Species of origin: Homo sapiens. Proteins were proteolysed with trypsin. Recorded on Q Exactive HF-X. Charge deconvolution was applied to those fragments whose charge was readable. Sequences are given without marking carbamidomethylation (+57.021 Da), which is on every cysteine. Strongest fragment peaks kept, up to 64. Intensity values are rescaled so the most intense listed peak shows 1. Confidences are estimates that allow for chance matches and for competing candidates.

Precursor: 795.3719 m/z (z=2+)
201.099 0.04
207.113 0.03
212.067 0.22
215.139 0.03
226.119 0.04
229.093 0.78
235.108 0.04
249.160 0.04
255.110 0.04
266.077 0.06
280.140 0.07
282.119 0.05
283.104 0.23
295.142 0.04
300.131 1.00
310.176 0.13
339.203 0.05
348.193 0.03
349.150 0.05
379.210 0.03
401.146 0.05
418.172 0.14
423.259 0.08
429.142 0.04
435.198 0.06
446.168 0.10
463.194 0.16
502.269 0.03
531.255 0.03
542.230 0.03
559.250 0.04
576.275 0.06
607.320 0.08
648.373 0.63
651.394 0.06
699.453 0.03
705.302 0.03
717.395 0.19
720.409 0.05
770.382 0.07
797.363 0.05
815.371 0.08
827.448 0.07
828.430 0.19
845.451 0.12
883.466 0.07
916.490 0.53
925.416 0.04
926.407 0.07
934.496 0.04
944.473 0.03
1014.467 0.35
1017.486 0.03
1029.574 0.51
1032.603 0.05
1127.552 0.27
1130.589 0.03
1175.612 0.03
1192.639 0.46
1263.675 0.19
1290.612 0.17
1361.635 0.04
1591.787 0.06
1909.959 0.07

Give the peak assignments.
  201.10 a2
  207.11 int. AY-CO
  212.07 b2-NH3
  226.12 int. PQ
  229.09 b2
  235.11 int. AY
  282.12 b3-H2O
  283.10 b3-NH3
  300.13 b3
  310.18 y2
  339.20 int. PQL
  348.19 int. AYL
  349.15 int. NAY
  423.26 y3
  435.20 a4
  446.17 b4-NH3
  463.19 b4
  502.27 int. PQLY
  559.25 b5-NH3
  576.28 b5
  648.37 y5
  717.40 y6-H3PO4
  797.36 y6-H2O
  815.37 y6
  845.45 y7-H3PO4
  916.49 y8-H3PO4
  925.42 y7-H2O
  926.41 y7-NH3
  1014.47 y8
  1029.57 y9-H3PO4
  1127.55 y9
  1192.64 y10-H3PO4
  1263.68 y11-H3PO4
  1290.61 y10

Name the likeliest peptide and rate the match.
NNAYLAQS[Phospho]PQLYK (prob. 0.99)